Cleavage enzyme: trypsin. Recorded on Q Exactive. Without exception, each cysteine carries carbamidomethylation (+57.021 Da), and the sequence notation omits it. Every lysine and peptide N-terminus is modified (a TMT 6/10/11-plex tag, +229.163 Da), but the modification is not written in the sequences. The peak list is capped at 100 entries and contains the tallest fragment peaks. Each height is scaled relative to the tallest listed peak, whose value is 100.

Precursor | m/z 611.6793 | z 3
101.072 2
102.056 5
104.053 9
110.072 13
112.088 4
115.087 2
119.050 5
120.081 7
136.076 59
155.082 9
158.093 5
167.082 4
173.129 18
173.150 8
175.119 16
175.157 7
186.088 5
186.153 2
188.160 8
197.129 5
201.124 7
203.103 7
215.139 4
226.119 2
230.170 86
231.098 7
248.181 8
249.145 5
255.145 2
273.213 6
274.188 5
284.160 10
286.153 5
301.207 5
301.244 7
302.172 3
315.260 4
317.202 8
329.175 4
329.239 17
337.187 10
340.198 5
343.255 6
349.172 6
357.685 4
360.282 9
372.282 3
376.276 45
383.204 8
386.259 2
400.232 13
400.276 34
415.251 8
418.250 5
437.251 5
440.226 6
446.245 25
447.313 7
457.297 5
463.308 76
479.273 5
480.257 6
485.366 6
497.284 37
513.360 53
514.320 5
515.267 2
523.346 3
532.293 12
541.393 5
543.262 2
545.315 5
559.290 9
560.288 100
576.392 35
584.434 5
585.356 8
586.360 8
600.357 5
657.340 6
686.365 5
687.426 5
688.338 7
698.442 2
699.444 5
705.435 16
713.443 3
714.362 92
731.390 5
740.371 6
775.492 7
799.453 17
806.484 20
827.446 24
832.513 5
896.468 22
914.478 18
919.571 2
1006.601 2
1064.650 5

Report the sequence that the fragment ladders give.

Precursor m/z 611.6793 at 3+ works out to 1832.016 Da neutral mass.

The y ions, taken from the C-terminus, build up from water plus a proton (19.018):
y1 376.276: +357.258 = K(+229.16)
y2 463.308: +87.032 = S
y3 576.392: +113.084 = L/I
y4 705.435: +129.043 = E
y5 806.484: +101.049 = T
y6 919.571: +113.087 = L/I
y7 1006.601: +87.030 = S
Intact peptide (MH+) less the final y ion: 826.42 = an open gap

For the b series, read from the N-terminus and start from a proton (1.007):
b1 317.202: +316.195 = S with the terminal +229.16
b2 446.245: +129.043 = E
b3 560.288: +114.043 = N
b4 657.340: +97.052 = P
b5 714.362: +57.022 = G
b6 827.446: +113.084 = L/I
b7 914.478: +87.032 = S

The spectrum matches SENPGISITEISK, whose calculated mass is 1832.030 Da. The mass differences alone cannot distinguish L from I.

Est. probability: 0.99
Assignments:
560.288  b3
714.362  b5
230.170  intact tag
463.308  y2
376.276  y1
576.392  y3
446.245  b2
827.446  b6
896.468  b7-H2O
806.484  y5
914.478  b7
173.129  int. IS-CO
799.453  a6
705.435  y4
532.293  a3
284.160  int. SIT-H2O
155.082  int. PG
317.202  b1
203.103  int. TE-CO
231.098  int. TE
201.124  int. IS
657.340  b4
687.426  y4-H2O
102.056  Imm-E
686.365  a5
197.129  int. IT-H2O
418.250  a2
215.139  int. IT
302.172  int. SIT
543.262  b3-NH3
1006.601  y7
919.571  y6
Probably co-isolated: VALVYGQMNEPPGAR/3 at m/z 610.99, with y1 175.119, y4 400.232, b2 400.276, y5 497.284, b3 513.360, y7 740.371, b5 775.492, b6 832.513